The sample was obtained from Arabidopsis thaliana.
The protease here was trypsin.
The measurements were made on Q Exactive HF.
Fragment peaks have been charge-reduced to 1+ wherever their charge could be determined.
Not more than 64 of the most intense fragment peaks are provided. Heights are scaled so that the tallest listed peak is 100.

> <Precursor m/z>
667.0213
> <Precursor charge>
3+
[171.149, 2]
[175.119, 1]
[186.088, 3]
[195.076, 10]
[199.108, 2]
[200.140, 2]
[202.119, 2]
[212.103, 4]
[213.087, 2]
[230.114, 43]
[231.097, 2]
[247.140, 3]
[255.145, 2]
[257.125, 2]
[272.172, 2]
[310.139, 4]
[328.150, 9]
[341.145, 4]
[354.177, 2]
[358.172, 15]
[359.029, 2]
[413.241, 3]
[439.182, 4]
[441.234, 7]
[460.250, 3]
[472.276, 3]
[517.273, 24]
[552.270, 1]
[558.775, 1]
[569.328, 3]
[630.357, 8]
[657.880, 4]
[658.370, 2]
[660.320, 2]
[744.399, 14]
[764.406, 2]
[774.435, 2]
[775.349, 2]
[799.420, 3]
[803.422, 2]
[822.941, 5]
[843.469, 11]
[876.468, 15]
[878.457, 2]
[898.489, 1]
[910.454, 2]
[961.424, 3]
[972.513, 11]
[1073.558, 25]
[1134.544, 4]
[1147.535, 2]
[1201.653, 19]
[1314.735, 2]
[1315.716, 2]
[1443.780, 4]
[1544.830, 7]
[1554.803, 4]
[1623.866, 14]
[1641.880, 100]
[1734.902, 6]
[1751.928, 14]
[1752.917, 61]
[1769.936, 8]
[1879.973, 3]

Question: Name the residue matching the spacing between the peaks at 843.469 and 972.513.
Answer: A gap of 129.044 fits glutamate (E), residue mass 129.043.

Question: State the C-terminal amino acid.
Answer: Residue: arginine (R).

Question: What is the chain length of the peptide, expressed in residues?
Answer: It has 18 residues.

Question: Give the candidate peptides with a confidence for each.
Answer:
#1 TQQPTEIKTEVNLGTSPR - 99%

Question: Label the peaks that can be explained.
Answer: 175.119 y1, 272.172 y2, 460.250 y4, 517.273 y5, 630.357 y6, 744.399 y7, 843.469 y8, 972.513 y9, 1073.558 y10, 1201.653 y11, 1314.735 y12, 1443.780 y13, 1544.830 y14, 1641.880 y15, 1769.936 y16, 230.114 b2, 358.172 b3, 255.145 y2-NH3, 764.406 y14-NH3++, 1623.866 y15-H2O, 1751.928 y16-H2O, 1752.917 y16-NH3, 876.468 y16-H2O++, 1879.973 y17-H2O, 212.103 b2-H2O, 213.087 b2-NH3, 341.145 b3-NH3, 202.119 a2, 199.108 internal PT, 231.097 internal TE, 257.125 internal QQ, 310.139 internal PTE-H2O, 328.150 internal PTE, 354.177 internal QQP, 441.234 internal PTEI, 472.276 internal TEIK, 569.328 internal PTEIK